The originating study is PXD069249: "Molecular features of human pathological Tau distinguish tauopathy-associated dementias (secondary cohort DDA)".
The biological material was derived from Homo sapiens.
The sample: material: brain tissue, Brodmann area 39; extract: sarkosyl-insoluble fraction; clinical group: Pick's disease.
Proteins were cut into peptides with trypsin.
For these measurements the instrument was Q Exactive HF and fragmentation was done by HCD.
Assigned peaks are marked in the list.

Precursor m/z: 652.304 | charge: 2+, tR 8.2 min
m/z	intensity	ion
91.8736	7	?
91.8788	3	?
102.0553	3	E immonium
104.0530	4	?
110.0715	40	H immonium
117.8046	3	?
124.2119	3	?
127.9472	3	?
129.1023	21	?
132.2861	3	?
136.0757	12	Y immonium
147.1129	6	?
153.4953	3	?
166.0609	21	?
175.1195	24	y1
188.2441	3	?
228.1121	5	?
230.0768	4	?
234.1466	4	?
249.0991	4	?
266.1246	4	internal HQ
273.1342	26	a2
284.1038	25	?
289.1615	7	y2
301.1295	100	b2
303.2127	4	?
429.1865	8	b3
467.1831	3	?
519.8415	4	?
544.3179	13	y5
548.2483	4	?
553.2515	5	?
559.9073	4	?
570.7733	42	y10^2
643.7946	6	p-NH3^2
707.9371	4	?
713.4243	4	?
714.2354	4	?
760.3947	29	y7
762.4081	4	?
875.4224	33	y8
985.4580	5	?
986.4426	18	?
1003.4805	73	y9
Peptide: YHQDSEAAINR [0.99]
Elemental formula: C54H82N18O20; Matched intensity: 69%; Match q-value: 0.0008; Protein: Ferritin heavy chain (FTH1, P02794); Position in protein: 13-23; Neutral mass: 1302.593 Da